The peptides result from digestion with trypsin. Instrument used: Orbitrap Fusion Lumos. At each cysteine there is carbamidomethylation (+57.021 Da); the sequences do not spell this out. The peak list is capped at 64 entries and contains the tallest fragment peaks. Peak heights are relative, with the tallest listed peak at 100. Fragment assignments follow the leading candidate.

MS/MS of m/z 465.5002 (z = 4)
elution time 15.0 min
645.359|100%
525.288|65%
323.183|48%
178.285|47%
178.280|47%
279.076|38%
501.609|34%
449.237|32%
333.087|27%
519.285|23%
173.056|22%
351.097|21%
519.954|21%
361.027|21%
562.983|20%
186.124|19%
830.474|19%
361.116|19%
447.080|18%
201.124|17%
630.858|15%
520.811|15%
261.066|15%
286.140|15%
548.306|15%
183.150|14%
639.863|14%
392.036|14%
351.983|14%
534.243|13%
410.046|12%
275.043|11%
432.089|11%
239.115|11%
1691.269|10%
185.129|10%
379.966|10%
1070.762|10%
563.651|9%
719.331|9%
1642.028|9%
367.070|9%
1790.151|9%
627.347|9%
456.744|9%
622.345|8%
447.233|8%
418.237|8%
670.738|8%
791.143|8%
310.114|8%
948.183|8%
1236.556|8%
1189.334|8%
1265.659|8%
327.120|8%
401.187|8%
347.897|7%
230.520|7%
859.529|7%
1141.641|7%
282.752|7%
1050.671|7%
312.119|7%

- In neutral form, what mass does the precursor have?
  Neutral mass = 4 × (m/z − 1.00728) = 1857.972 Da.

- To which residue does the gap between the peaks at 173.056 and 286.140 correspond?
  The residue mass of leucine or isoleucine (L/I) is 113.084, which matches the gap of 113.084.

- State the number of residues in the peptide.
  It has 18 residues.

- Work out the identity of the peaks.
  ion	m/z
y4	449.237
y5	548.306
y6	645.359
y6^2	323.183
y8	830.474
y10^2	520.811
y12^2	639.863
y14^3	501.609
y15^3	525.288
y16^3	562.983
b2	173.056
b3	286.140
y6-H2O	627.347
y12-H2O^2	630.858
b8-H2O^2	401.187

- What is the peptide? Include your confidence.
  GDIASHHTPIGKPVSNTK
Assignment confidence: 99%